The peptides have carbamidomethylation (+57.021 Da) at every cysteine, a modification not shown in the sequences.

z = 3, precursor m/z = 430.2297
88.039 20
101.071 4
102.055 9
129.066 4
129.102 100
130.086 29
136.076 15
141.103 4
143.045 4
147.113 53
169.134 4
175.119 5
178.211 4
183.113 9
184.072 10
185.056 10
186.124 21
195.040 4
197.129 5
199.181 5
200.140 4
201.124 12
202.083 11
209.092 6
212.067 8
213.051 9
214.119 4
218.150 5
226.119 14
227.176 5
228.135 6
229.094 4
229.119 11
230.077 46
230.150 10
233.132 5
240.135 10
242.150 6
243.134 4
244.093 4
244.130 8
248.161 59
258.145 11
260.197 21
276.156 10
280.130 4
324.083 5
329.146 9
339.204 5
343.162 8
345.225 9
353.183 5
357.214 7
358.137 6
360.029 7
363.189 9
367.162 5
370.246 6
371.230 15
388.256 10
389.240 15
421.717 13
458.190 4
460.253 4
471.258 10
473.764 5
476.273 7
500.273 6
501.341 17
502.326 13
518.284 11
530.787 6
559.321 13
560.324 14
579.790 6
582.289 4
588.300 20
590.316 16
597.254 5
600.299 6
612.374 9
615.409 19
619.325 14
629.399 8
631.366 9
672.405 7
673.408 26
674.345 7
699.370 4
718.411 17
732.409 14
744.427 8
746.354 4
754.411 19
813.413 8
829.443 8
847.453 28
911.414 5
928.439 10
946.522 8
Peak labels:
  147.113 y(1)
  248.161 y(2)
  363.189 y(3)
  476.273 y(4)
  590.316 y(5)
  718.411 y(6)
  847.453 y(7)
  946.522 y(8)
  473.764 y(8)++
  530.787 y(9)++
  588.300 y(10)++
  229.119 b(2)
  343.162 b(3)
  699.370 b(6)
  813.413 b(7)
  129.102 y(1)-H2O
  130.086 y(1)-NH3
  230.150 y(2)-H2O
  829.443 y(7)-H2O
  579.790 y(10)-NH3++
  201.124 a(2)
  329.146 DNV internal
  339.204 VEK-H2O internal
  357.214 VEK internal
  458.190 DNVE internal
  471.258 NVEK internal
  88.039 imm(D)
  102.055 imm(E)
Peptide candidates:
#1 IDNVEKNLN[+0.9840]TK [very strong, 99%]
Modified residues: deamidation on N9; Formula: C54H93N15O21; Cleavages seen: 10 of 10; Measured neutral mass: 1287.667 Da

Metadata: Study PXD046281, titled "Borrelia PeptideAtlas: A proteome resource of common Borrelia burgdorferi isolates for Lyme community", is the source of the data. Sample source (organism): Borreliella burgdorferi. Sample details: run type: fraction series; strain: B31-5A4; extract: total proteome, high pH reversed-phase fractionation; fraction: fraction 6.